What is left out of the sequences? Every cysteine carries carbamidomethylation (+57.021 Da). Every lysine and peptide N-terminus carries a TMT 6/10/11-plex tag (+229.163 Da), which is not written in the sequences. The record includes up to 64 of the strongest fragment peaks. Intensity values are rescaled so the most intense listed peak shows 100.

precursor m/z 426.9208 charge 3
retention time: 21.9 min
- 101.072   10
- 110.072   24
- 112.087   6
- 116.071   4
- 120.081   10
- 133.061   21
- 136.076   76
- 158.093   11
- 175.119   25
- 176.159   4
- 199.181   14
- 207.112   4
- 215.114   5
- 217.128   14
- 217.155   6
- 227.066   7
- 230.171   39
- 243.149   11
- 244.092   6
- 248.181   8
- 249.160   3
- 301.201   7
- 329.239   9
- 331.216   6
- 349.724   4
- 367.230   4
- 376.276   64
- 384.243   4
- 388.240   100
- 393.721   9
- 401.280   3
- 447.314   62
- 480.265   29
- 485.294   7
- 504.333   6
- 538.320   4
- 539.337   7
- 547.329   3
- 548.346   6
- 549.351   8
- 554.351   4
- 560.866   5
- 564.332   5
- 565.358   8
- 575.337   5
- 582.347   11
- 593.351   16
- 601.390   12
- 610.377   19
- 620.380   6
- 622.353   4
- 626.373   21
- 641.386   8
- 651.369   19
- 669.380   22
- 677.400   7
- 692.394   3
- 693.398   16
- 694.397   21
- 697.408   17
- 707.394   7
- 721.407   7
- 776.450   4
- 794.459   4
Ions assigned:
376.276  y1 +K
447.314  y2 +A
610.377  y3 +Y
697.408  y4 +S
794.459  y5 +P
331.216  b1 +T
388.240  b2 +G
485.294  b3 +P
582.347  b4 +P
669.380  b5 +S
593.351  y3-17
776.450  y5-18
564.332  b4-18
651.369  b5-18
554.351  a4
641.386  a5
136.076  immonium Y
230.171  tag ion
First choice: TGPPSYAK
Match probability: 99%
PTMs: only the fixed ones | Molecular formula: C53[13C]8H97N11[15N]2O16 | Calculated mass: 1277.7385 Da | Error: +1.6 ppm | Matched intensity: 54% | Bond coverage: 7 of 7 | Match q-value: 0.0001

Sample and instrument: Origin (species): Rattus norvegicus. Experimental condition: material: adenohypophysis; multiplexed conditions: negative control and GnRH (gonadorelin) treated. Proteolytic enzyme: trypsin. Acquisition: HCD on Q Exactive HF.